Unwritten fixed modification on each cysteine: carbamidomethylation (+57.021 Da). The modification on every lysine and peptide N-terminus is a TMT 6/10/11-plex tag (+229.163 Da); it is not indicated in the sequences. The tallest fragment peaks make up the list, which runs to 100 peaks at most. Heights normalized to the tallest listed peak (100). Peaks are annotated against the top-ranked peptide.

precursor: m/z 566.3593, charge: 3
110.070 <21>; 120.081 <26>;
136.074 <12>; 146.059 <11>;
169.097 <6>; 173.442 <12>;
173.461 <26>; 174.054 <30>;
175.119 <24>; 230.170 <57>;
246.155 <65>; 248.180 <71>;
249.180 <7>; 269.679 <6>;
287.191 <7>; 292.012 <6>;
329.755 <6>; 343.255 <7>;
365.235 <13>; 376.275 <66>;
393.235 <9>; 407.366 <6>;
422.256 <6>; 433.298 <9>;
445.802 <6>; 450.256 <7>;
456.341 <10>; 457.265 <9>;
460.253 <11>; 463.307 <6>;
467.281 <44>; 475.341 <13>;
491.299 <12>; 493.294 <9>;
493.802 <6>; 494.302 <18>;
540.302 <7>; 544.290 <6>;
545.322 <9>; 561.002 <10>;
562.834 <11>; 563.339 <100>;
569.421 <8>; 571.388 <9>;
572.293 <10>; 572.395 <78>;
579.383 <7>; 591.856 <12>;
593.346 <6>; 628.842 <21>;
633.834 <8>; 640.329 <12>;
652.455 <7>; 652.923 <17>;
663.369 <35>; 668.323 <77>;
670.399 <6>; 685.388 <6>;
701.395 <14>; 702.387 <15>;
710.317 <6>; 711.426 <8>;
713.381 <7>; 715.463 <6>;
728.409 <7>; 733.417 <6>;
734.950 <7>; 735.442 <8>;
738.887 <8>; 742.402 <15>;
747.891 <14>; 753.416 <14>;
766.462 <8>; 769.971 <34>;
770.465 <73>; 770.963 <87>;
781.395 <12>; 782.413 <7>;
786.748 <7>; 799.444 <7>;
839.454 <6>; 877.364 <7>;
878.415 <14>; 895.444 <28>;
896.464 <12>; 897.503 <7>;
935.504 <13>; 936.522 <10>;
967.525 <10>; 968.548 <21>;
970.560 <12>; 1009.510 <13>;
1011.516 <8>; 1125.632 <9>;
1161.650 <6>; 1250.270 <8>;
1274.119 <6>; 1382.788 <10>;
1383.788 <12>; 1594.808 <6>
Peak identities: 376.275 y1 +K; 475.341 y2 +V; 572.395 y3 +P; 579.383 y6++ +LKD; 652.923 y7++ +F; 393.235 b1 +Y; 540.302 b2 +F; 563.339 b5++ +LKD; 670.399 y4-NH3; 365.235 a1; 120.081 F immonium; 136.074 Y immonium; 230.170 tag ion
Likeliest peptide: YFLKDPVK (strong, 95%)
Mods: only the fixed ones
Monoisotopic mass: 1696.0532 Da
Precursor mass error: +1.7 ppm
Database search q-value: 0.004
Precursor neutral mass: 1696.056 Da

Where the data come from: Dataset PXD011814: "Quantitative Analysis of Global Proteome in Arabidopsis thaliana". Biological source: Arabidopsis thaliana. Sample conditions: material: seedling. Cleavage enzyme: trypsin. The measurements used Q Exactive as the mass spectrometer and HCD for fragmentation.